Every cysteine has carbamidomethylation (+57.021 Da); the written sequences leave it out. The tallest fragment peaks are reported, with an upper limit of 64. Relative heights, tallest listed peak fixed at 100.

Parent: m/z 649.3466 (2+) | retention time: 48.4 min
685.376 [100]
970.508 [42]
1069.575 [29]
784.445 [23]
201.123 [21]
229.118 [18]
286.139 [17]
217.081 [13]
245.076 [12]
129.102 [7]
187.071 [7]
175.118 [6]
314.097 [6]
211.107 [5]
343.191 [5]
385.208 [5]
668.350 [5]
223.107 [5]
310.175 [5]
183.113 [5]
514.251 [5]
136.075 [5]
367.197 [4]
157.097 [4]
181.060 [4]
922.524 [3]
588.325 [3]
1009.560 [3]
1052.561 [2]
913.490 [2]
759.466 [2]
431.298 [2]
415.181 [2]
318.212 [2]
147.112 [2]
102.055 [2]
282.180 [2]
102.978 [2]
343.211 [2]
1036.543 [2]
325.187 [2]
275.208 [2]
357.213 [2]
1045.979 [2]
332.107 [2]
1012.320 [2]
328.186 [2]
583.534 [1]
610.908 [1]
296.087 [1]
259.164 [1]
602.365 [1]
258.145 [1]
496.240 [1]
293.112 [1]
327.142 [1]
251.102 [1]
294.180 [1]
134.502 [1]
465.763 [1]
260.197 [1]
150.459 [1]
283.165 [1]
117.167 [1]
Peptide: EVVGEVPGK[Acetyl]WR - 0.99
Molecular formula: C59H92N16O17
Theoretical neutral mass: 1296.6826 Da
Precursor error: -3.1 ppm
Cleavages seen: 7 of 10
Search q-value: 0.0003
Species: Mus musculus
Residues the ladder does not order: E1-V2, G8-W10
Annotation:
102.06,a(1)
129.10,int(VG-28)
157.10,int(VG)
175.12,y(1)
187.07,int(GE)
201.12,a(2)
211.11,b(2)-18
229.12,b(2)
286.14,int(VGE)
310.18,b(3)-18
325.19,int(PGK[Acetyl])
328.19,b(3)
343.19,y(5)^2
357.21,a(4)
367.20,b(4)-18
385.21,b(4)
496.24,b(5)-18
514.25,b(5)
588.33,y(4)
668.35,y(5)-17
685.38,y(5)
784.45,y(6)
913.49,y(7)
970.51,y(8)
1069.58,y(9)

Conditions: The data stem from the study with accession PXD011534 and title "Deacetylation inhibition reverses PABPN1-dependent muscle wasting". The sample was taken from Mus musculus. Sample details: genotype: PABPN1 knockdown (shRNA); extract: acetyl-lysine peptide enrichment. The sample was digested using trypsin. Measured on Q Exactive.